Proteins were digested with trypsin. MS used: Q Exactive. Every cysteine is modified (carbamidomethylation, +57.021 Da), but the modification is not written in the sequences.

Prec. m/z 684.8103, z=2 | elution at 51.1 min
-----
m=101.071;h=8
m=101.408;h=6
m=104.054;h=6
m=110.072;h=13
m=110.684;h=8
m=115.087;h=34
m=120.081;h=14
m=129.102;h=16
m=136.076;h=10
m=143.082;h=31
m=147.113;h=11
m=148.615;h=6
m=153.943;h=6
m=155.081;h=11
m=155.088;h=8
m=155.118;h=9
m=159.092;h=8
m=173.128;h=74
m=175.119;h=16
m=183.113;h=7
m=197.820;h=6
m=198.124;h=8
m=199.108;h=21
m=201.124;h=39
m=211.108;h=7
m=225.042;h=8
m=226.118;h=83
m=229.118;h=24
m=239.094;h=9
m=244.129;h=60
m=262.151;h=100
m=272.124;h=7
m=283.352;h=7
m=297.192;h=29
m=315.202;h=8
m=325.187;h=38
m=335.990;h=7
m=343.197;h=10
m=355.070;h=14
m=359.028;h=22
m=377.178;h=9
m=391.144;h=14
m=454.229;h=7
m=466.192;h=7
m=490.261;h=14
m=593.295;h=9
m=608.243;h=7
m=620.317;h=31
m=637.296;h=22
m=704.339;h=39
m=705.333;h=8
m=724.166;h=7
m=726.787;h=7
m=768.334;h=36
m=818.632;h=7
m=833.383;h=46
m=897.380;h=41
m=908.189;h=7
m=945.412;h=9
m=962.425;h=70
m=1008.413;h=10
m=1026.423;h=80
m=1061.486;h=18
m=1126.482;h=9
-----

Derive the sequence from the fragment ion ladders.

Neutral mass 1367.606 Da (precursor m/z 684.8103, 2+).

Take water plus a proton (19.018) as the start and read the y series from the C-terminus:
y1 175.119: +156.101 = R
y2 262.151: +87.032 = S
y3 377.178: +115.027 = D
y4 490.261: +113.083 = L/I
y5 637.296: +147.035 = M(+15.99)
y6 768.334: +131.038 = M
y7 897.380: +129.046 = E
y8 1026.423: +129.043 = E
Last y -> MH+ (whole peptide): 342.19 = a gap consistent with R + W

The b ladder begins at 1.007 (a proton) and is read from the N-terminus:
b2 143.082: +142.075 = a mass that would fit A + A
b3 244.129: +101.047 = T
b4 343.197: +99.068 = V

These singly charged ions give only part of the sequence: [142.075]TVEEMM(ox)LDSR. Mass does not tell L from I, so L stands for either.

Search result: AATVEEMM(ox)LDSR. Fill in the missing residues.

Gap 142.075 -> AA (142.074)
Whole peptide: calculated 1367.606 Da, measured 1367.606.

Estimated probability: 98%
Assigned peaks: y1 (175.119), y2 (262.151), y3 (377.178), y4 (490.261), y5 (637.296), y6 (768.334), y7 (897.380), y8 (1026.423), b2 (143.082), b3 (244.129), b4 (343.197), y6-64 (704.339), y7-64 (833.383), y8-64 (962.425), y8-18 (1008.413), y9-64 (1061.486), b3-18 (226.118), b4-18 (325.187), b5-18 (454.229), a2 (115.087), a4 (315.202), int TV-28 (173.128), int TV-18 (183.113), int TV (201.124), int VE-18 (211.108), int VE (229.118), Imm-M (104.054)